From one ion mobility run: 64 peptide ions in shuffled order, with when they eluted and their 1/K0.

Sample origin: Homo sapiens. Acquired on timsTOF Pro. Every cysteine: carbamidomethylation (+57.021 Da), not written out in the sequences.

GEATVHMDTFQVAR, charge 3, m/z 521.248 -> 1/K0 0.809, RT 43.4 min
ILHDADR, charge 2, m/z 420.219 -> 1/K0 0.796, RT 2.3 min
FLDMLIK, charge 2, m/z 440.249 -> 1/K0 0.800, RT 70.3 min
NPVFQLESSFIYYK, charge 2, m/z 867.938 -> 1/K0 1.143, RT 86.4 min
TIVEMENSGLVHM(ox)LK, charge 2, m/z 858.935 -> 1/K0 1.122, RT 53.5 min
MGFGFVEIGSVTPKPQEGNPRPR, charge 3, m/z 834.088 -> 1/K0 1.030, RT 63.8 min
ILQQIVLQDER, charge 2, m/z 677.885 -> 1/K0 0.992, RT 52.9 min
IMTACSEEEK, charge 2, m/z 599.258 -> 1/K0 0.920, RT 21.0 min
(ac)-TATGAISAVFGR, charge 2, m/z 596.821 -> 1/K0 0.964, RT 41.3 min
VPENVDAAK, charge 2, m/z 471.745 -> 1/K0 0.809, RT 20.0 min
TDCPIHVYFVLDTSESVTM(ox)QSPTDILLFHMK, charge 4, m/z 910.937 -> 1/K0 1.086, RT 98.6 min
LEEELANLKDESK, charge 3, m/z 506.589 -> 1/K0 0.811, RT 39.1 min
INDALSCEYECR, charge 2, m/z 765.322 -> 1/K0 0.985, RT 39.1 min
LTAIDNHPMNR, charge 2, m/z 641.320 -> 1/K0 0.955, RT 26.7 min
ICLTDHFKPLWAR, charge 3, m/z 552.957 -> 1/K0 0.882, RT 62.2 min
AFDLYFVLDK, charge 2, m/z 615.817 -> 1/K0 0.932, RT 87.7 min
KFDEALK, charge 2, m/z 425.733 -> 1/K0 0.817, RT 19.7 min
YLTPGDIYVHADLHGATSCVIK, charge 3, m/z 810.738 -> 1/K0 1.034, RT 64.9 min
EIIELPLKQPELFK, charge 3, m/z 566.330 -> 1/K0 0.920, RT 78.0 min
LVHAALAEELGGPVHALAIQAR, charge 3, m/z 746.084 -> 1/K0 0.979, RT 66.8 min
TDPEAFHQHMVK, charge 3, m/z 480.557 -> 1/K0 0.758, RT 25.6 min
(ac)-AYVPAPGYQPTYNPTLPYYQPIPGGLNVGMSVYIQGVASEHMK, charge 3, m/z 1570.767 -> 1/K0 1.294, RT 104.8 min
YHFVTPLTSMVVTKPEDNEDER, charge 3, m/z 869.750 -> 1/K0 1.013, RT 62.6 min
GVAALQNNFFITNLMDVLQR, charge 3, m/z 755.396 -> 1/K0 0.990, RT 108.9 min
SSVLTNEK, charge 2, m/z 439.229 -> 1/K0 0.795, RT 13.8 min
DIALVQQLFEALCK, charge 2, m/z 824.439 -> 1/K0 1.069, RT 108.9 min
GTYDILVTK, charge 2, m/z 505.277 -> 1/K0 0.845, RT 47.8 min
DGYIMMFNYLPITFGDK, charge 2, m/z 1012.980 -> 1/K0 1.188, RT 107.1 min
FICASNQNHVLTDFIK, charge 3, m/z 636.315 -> 1/K0 0.909, RT 62.3 min
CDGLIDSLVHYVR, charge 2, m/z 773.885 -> 1/K0 1.089, RT 77.3 min
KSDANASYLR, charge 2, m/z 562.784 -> 1/K0 0.905, RT 15.6 min
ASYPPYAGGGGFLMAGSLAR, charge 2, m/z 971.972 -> 1/K0 1.185, RT 75.6 min
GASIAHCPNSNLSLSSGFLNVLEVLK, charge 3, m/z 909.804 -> 1/K0 1.037, RT 100.3 min
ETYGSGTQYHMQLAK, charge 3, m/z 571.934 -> 1/K0 0.867, RT 35.9 min
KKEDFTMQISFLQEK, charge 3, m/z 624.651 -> 1/K0 0.837, RT 59.9 min
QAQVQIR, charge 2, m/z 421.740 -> 1/K0 0.805, RT 18.6 min
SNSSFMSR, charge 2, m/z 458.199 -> 1/K0 0.796, RT 20.3 min
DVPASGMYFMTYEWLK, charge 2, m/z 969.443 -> 1/K0 1.149, RT 100.8 min
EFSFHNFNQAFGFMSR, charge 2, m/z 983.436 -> 1/K0 1.173, RT 81.6 min
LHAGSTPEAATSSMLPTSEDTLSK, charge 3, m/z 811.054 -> 1/K0 0.971, RT 52.0 min
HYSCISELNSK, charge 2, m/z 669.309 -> 1/K0 0.955, RT 26.6 min
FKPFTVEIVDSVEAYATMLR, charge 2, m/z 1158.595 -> 1/K0 1.279, RT 106.2 min
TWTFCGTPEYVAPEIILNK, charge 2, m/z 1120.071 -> 1/K0 1.260, RT 89.3 min
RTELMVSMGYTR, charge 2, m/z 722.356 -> 1/K0 1.019, RT 44.0 min
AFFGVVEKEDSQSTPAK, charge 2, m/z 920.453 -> 1/K0 1.183, RT 44.6 min
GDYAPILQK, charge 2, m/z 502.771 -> 1/K0 0.841, RT 39.9 min
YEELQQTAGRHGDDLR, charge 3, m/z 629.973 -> 1/K0 0.886, RT 39.3 min
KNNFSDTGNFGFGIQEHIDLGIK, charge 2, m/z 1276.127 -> 1/K0 1.331, RT 73.2 min
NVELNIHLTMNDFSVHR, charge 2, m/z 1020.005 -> 1/K0 1.235, RT 67.7 min
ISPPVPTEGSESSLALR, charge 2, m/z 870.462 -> 1/K0 1.101, RT 59.2 min
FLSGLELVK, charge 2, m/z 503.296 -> 1/K0 0.853, RT 65.7 min
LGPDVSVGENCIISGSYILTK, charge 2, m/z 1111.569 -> 1/K0 1.250, RT 81.3 min
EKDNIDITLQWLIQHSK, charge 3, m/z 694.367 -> 1/K0 0.955, RT 80.3 min
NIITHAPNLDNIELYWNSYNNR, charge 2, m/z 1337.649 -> 1/K0 1.324, RT 81.4 min
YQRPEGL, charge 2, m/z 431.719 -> 1/K0 0.800, RT 28.3 min
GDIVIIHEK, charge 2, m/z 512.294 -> 1/K0 0.877, RT 32.5 min
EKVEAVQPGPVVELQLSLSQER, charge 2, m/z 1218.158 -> 1/K0 1.324, RT 72.5 min
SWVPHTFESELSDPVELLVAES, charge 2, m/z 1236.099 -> 1/K0 1.289, RT 104.3 min
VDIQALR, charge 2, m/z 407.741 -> 1/K0 0.773, RT 39.0 min
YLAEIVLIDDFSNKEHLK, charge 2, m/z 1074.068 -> 1/K0 1.312, RT 75.8 min
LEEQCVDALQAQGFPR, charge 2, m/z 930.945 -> 1/K0 1.126, RT 58.5 min
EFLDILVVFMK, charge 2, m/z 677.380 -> 1/K0 0.975, RT 109.8 min
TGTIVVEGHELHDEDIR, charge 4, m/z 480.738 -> 1/K0 0.859, RT 41.8 min
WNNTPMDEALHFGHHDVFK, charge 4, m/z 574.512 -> 1/K0 0.881, RT 60.2 min